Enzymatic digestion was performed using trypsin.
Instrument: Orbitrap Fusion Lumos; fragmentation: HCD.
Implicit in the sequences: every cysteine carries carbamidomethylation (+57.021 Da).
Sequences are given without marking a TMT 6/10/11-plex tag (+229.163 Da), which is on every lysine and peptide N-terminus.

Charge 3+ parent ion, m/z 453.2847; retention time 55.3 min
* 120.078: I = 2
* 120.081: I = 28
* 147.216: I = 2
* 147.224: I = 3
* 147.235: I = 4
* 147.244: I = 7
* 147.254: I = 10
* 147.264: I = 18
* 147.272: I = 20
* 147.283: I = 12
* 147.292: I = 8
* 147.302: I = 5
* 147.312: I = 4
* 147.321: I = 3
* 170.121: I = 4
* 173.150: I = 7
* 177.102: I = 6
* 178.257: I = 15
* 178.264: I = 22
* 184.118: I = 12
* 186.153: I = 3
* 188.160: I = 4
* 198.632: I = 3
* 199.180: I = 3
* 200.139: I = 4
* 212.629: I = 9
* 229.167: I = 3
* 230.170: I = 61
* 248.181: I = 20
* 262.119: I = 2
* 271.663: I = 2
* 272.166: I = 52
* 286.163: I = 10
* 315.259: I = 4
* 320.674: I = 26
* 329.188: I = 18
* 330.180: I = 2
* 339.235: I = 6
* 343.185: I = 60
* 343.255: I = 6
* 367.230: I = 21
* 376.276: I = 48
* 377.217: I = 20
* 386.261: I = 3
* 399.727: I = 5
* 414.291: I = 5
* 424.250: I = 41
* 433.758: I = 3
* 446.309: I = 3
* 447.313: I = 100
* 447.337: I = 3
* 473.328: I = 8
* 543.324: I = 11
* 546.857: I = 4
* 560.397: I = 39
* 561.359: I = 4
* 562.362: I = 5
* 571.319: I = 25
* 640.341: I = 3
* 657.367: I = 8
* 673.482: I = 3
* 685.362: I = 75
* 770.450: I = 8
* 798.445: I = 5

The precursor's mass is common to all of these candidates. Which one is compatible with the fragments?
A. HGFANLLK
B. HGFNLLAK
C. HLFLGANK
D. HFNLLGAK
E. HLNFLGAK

The answer is B. The b and y ion matches total 7 for A, 14 for B, 4 for C, 4 for D and 4 for E.

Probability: 99%
Explained peaks:
ion	m/z
imm. F	120.081
b1++	184.118
b2++	212.629
cleaved tag	230.170
int. FN	262.119
b3++	286.163
a1+	339.235
b4++	343.185
b1+	367.230
y1+	376.276
b5++	399.727
b2+	424.250
y2+	447.313
a3+	543.324
y3+	560.397
b3+	571.319
a4+	657.367
y4+	673.482
b4+	685.362
a5+	770.450
b5+	798.445